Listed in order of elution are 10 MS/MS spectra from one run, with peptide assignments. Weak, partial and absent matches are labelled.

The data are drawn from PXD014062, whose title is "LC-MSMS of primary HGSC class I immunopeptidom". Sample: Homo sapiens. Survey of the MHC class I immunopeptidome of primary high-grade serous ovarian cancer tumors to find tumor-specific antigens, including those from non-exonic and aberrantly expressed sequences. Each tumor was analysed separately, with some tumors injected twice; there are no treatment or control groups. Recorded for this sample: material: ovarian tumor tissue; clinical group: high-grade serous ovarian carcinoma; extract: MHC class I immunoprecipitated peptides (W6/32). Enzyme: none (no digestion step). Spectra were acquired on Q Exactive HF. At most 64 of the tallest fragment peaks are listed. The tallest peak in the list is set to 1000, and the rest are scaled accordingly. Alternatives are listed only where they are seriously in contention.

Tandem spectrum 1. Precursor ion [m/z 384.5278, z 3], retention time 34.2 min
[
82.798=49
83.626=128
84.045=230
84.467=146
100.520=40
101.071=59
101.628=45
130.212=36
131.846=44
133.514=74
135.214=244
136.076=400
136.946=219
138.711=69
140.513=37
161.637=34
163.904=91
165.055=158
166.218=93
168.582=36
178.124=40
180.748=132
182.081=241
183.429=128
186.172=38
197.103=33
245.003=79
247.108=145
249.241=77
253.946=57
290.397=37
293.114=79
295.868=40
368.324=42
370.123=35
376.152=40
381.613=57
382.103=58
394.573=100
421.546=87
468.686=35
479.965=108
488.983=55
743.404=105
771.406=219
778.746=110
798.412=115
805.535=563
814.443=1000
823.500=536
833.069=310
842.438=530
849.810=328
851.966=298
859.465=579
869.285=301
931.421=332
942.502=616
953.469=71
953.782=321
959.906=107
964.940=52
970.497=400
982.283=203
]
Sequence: GRWGRGTAQY, 90%
Elemental formula: C50H74N18O14 | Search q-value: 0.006
Identified fragments: a8 = 814.443 | a9 = 942.502 | b8 = 842.438 | Imm-Y = 136.076 | b9 = 970.497 | y1 = 182.081 | Imm-Q-NH3 = 84.045 | b7 = 771.406 | a7 = 743.404 | y2-NH3 = 293.114 | b9-NH3 = 953.469 | Imm-Q = 101.071 | b2-NH3 = 197.103

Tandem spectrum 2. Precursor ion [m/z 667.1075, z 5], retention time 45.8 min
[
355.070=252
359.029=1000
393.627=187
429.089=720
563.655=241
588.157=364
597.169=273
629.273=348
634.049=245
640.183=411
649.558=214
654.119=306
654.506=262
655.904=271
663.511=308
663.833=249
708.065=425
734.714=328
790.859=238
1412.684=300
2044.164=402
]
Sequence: unknown

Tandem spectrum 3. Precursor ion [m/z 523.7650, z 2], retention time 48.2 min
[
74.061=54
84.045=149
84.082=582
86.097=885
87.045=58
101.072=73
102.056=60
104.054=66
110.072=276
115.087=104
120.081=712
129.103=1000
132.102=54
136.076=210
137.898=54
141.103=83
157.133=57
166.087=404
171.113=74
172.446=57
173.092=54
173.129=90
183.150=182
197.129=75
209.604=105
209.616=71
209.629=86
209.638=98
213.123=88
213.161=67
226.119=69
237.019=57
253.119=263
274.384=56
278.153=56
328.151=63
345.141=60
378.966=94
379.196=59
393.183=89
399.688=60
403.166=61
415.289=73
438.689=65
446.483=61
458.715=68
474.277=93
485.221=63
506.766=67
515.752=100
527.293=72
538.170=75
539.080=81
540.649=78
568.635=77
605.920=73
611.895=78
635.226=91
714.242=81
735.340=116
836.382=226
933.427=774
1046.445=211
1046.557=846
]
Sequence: LPTENVDKM, 65%
Identified fragments: Imm-L/I = 86.097 | y8 = 933.427 | Imm-K-NH3 = 84.082 | y7 = 836.382 | a2 = 183.150 | Imm-E-H2O = 84.045 | y6 = 735.340 | y3 = 393.183 | y8-NH3++ = 458.715 | Imm-M = 104.054 | internal PTE = 328.151 | internal TEN = 345.141 | Imm-E = 102.056 | y2 = 278.153 | Imm-T = 74.061

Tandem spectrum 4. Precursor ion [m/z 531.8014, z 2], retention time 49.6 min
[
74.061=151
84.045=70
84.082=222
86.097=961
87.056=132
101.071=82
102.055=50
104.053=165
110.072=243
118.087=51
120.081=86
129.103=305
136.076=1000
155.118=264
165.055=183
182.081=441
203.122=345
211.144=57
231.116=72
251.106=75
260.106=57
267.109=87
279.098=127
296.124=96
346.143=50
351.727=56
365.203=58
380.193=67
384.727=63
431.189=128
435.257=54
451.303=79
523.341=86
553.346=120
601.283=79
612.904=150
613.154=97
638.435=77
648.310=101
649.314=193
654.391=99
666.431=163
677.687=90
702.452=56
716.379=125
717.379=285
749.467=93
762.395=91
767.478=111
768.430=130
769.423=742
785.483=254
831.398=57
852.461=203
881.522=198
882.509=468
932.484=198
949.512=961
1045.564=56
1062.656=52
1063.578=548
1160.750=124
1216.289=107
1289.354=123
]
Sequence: IPTRVVTNY, 90%
Elemental formula: C48H79N13O14 | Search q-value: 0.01
Identified fragments: Imm-Y = 136.076 | y8 = 949.512 | Imm-L/I = 86.097 | y1 = 182.081 | y7 = 852.461 | b8 = 881.522 | y8-NH3 = 932.484 | b6 = 666.431 | Imm-T = 74.061 | Imm-N = 87.056 | y2-NH3 = 279.098 | internal PTRVV = 553.346 | b7 = 767.478 | internal PTRVVT = 654.391 | y2 = 296.124 | b7-H2O = 749.467 | a6 = 638.435 | b2 = 211.144

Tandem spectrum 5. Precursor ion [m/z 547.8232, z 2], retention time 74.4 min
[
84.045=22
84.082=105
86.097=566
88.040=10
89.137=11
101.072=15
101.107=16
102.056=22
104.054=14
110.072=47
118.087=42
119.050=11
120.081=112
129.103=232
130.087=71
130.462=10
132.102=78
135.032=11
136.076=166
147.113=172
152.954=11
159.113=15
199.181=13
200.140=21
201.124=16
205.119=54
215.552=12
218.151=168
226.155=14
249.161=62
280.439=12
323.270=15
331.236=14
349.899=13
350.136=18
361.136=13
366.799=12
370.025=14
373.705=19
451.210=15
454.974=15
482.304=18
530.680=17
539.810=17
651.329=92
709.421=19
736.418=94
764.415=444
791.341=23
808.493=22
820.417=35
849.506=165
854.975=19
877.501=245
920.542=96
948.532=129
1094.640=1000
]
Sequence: RMYLSLIAK, 90%
Elemental formula: C50H87N13O12S | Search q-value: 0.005
Identified fragments: p = 1094.640 | Imm-L/I = 86.097 | b6 = 764.415 | b7 = 877.501 | y1-H2O = 129.103 | y1 = 147.113 | y2 = 218.151 | Imm-Y = 136.076 | a7 = 849.506 | b8 = 948.532 | Imm-K-NH3 = 84.082 | a8 = 920.542 | a6 = 736.418 | b5 = 651.329 | y1-NH3 = 130.087 | y2-H2O = 200.140 | b6-H2O++ = 373.705 | y2-NH3 = 201.124 | Imm-K = 101.107 | b3 = 451.210 | Imm-M = 104.054 | y3 = 331.236

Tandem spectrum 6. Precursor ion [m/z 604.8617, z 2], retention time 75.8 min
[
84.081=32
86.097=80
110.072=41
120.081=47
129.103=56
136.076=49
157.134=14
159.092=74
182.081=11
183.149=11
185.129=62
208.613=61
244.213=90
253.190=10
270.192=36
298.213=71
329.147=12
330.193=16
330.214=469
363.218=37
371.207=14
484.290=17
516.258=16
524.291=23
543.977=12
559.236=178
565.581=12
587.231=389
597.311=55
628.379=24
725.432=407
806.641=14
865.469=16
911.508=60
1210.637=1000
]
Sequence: IALWPPVREK, 90%
Elemental formula: C58H93N15O13 | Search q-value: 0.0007
Identified fragments: y6 = 725.432 | Imm-L/I = 86.097 | Imm-W = 159.092 | b3 = 298.213 | b2 = 185.129 | y7 = 911.508 | y1-H2O = 129.103 | y6++ = 363.218 | Imm-K-NH3 = 84.081 | y5 = 628.379 | b4 = 484.290 | a2 = 157.134 | internal ALW = 371.207

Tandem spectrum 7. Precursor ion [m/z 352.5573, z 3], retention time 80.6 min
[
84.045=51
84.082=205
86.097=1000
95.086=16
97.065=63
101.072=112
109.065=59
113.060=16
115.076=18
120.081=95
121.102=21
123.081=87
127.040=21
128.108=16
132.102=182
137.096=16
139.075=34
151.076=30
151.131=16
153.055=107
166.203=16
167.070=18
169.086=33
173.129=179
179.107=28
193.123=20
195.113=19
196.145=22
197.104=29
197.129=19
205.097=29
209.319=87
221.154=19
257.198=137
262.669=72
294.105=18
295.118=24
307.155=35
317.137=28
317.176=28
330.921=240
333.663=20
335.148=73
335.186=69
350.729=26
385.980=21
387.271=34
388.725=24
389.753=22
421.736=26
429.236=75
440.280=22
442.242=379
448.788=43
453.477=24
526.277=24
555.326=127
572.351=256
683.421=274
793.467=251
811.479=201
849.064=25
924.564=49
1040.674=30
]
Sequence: GRIDIKQLI, 90%
Elemental formula: C47H86N14O13 | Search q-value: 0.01
Identified fragments: Imm-L/I = 86.097 | b4 = 442.242 | b6 = 683.421 | b7-H2O = 793.467 | Imm-K-NH3 = 84.082 | b7 = 811.479 | y1 = 132.102 | b5 = 555.326 | Imm-Q = 101.072 | Imm-Q-NH3 = 84.045 | b8 = 924.564 | b2-NH3 = 197.104

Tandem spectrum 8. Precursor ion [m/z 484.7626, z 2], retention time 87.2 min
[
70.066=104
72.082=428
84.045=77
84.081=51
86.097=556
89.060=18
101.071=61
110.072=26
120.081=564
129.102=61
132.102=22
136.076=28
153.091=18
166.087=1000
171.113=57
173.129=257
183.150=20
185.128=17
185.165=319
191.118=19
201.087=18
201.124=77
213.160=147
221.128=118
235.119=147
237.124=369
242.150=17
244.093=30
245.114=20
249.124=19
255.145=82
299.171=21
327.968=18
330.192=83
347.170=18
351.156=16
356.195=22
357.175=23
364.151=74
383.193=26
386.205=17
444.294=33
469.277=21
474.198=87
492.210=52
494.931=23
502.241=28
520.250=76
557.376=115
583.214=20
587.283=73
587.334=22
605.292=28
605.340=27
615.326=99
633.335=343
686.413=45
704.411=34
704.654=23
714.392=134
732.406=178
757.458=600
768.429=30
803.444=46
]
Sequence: HPLGDIVAF, 90%
Elemental formula: C46H69N11O12 | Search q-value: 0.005
Identified fragments: y1 = 166.087 | Imm-F = 120.081 | Imm-L/I = 86.097 | Imm-V = 72.082 | y2 = 237.124 | b6 = 633.335 | internal IV-CO = 185.165 | b7 = 732.406 | b2 = 235.119 | internal IV = 213.160 | b7-H2O = 714.392 | Imm-P = 70.066 | b6-H2O = 615.326 | b3-H2O = 330.192 | b5 = 520.250 | internal LG = 171.113 | b8 = 803.444 | a7 = 704.411 | b5-H2O = 502.241 | a6 = 605.340 | internal PLGD = 383.193 | Imm-H = 110.072

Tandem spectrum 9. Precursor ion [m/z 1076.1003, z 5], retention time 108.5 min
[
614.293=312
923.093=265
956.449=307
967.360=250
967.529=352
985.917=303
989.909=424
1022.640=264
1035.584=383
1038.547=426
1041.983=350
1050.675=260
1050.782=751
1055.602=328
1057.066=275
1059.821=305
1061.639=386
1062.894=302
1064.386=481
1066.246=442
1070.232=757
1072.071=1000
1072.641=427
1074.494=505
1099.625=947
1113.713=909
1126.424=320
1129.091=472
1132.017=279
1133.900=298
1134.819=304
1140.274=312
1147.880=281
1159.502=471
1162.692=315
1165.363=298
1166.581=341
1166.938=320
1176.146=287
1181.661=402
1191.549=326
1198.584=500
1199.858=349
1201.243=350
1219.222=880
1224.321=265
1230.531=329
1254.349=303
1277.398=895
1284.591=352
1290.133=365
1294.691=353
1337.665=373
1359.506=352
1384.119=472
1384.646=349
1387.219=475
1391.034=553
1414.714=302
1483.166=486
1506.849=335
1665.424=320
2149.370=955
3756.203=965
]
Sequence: unassigned

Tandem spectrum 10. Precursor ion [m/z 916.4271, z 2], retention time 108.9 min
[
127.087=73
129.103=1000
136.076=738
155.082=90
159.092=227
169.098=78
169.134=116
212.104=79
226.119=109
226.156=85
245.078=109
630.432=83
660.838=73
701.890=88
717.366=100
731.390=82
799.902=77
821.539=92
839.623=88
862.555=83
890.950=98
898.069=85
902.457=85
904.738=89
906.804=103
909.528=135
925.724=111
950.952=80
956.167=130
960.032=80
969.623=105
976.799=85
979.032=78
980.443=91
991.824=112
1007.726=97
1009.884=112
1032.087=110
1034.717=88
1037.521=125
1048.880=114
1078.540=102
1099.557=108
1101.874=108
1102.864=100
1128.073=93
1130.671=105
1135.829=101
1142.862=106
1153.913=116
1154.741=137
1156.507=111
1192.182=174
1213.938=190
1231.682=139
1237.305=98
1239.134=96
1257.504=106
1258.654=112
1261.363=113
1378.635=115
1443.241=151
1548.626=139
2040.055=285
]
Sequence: no reliable match